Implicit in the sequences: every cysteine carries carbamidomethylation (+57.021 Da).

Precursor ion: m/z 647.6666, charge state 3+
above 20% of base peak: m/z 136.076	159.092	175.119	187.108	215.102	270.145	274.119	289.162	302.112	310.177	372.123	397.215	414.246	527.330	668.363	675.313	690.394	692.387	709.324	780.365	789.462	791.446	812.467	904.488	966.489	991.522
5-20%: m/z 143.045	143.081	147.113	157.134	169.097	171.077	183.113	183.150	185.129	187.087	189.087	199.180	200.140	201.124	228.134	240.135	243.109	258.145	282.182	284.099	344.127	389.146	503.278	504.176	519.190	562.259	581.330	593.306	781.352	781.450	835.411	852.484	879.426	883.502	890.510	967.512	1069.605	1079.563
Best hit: STVSMNQNLNAISSAIYK (strong)
Modifications: none
Monoisotopic mass: 1939.9673 Da
Explained intensity: 13%
Bond coverage: 7 of 17
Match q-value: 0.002
Neutral mass: 1939.978 Da
Marked peaks: y(1) +K at 147.11, y(2) +Y at 310.18, y(5) +SAI at 581.33, y(6) +S at 668.36, y(7) +I at 781.45, y(8) +A at 852.48, b(2) +ST at 189.09, b(2)-18 at 171.08, b(3)-18 at 270.15, Imm-Y at 136.08
Probable second peptide in the scan: DWSDVYLPAAR [z=2] - y(1) at 175.12, b(2) at 302.11, b(3) at 389.15, y(4) at 414.25, b(4) at 504.18, y(5) at 527.33, y(6) at 690.39, y(7) at 789.46, y(8) at 904.49, y(9) at 991.52

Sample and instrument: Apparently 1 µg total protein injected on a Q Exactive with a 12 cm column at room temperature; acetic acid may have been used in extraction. The protease here was trypsin. Method used for fragmentation: HCD.